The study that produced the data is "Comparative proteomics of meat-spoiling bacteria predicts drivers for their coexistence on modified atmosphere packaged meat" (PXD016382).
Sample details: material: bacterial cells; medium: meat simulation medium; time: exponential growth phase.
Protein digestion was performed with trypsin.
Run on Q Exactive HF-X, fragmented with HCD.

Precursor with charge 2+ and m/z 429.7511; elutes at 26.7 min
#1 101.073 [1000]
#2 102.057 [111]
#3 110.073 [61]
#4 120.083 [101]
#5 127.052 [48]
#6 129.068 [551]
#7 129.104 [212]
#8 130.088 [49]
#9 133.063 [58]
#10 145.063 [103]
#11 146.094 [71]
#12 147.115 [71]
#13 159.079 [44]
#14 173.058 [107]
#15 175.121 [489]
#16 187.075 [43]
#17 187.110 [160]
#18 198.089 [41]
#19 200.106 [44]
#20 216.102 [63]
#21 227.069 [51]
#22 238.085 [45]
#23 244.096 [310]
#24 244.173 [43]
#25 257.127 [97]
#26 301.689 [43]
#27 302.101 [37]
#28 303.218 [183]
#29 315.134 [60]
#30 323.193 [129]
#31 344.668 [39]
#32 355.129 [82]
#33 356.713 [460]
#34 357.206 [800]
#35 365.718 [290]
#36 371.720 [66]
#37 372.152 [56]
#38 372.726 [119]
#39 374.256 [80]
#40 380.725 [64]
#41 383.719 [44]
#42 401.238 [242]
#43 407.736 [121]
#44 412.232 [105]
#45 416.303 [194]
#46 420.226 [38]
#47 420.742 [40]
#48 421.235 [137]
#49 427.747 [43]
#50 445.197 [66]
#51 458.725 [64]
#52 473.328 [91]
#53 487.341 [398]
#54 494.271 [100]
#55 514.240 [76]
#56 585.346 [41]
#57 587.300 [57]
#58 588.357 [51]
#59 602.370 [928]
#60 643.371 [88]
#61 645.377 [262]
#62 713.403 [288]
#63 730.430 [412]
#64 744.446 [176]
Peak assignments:
147.115	y1+
416.303	y3+
487.341	y4+
244.173	y4++
602.370	y5+
301.689	y5++
730.430	y6+
365.718	y6++
257.127	b2+
372.152	b3+
129.104	y1-H2O+
130.088	y1-NH3+
585.346	y5-NH3+
713.403	y6-NH3+
356.713	y6-H2O++
357.206	y6-NH3++
355.129	b3-NH3+
101.073	a1+
420.742	prec-H2O++
421.235	prec-NH3++
159.079	int. DA-CO
187.075	int. DA
216.102	int. QD-CO
244.096	int. QD
315.134	int. QDA
What it could be:
1. QQDARLK, 0.85
Modified residues: none
Elemental formula: C35H63N13O12
Theoretical neutral mass: 857.4719 Da
Explained intensity: 58%
Bonds covered: 5 of 6
Protein: Uncharacterized protein (C122C_0836, A0A9Q3SYT9)
Protein positions: 37-43
Protein's organism: Leuconostoc gasicomitatum
Residues whose order the peaks leave open: R5-L6
Apparently also in the isolation window: NGENQVGDVAKR [z=3] - y1+ 175.121, y2+ 303.218, y3+ 374.256, y4+ 473.328, y5+ 588.357, y6+ 645.377, y7+ 744.446